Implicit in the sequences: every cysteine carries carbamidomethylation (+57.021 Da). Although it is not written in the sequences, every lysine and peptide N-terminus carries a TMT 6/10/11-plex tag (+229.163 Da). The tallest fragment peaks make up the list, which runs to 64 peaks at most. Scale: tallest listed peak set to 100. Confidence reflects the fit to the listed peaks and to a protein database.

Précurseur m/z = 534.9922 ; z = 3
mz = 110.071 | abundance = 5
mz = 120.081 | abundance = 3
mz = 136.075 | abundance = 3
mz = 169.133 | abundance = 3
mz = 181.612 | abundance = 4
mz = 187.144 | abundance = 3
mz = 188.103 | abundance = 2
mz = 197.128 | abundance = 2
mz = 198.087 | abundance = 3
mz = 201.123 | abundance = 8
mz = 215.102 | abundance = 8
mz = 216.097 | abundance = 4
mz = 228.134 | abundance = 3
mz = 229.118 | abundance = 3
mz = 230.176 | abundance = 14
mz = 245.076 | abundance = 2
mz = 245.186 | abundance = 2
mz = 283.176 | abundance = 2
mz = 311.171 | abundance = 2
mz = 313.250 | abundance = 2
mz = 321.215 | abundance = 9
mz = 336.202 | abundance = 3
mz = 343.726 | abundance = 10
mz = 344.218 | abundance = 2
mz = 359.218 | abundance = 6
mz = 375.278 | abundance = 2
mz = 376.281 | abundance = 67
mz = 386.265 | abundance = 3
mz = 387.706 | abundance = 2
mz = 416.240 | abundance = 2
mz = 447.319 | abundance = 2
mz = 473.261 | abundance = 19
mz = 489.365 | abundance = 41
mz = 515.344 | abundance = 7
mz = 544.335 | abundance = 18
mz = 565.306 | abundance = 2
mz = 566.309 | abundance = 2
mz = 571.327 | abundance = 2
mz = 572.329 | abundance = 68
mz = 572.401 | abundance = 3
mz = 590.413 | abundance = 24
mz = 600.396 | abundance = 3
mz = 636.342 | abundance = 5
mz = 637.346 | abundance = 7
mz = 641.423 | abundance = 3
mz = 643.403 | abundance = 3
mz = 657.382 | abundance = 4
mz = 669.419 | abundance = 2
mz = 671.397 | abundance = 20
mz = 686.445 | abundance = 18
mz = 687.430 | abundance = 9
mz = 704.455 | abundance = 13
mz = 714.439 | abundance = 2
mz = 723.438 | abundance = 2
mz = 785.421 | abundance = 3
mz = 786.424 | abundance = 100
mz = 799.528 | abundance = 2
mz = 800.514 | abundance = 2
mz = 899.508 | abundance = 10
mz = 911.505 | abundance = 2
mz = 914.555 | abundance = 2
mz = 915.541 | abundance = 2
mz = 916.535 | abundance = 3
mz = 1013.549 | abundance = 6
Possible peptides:
- EGGVVDLNTLK (prob. 99%)
Elemental formula: C65[13C]8H125N15[15N]2O22
Calculated monoisotopic mass: 1601.9394 Da
Precursor mass error: +9.6 ppm
Matched intensity: 76%
Backbone bonds with an ion: 10 of 10
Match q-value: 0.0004
Organism: Escherichia coli
Peptide ends: one end was not made by the enzyme
Order not shown by the fragments: none
Explained peaks: 786.424 [b6], 572.329 [b4], 376.281 [y1], 489.365 [y2], 590.413 [y3], 671.397 [b5], 473.261 [b3], 686.445 [y4-H2O], 544.335 [a4], 704.455 [y4], 899.508 [b7], 343.726 [y4-H2O++], 687.430 [y4-NH3], 1013.549 [b8], 359.218 [b1], 572.401 [y3-H2O], 643.403 [a5], 914.555 [y6-H2O], 915.541 [y6-NH3], 344.218 [y4-NH3++], 245.186 [y2++], 799.528 [y5-H2O], 416.240 [b2], 800.514 [y5-NH3]

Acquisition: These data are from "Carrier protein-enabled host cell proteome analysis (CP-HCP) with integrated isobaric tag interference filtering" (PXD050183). Species: Escherichia coli. Recorded for this sample: strain: DH5-alpha; material: cell lysate digest; medium: LB broth. Protein digestion was performed with trypsin. Acquisition: HCD on Orbitrap Fusion.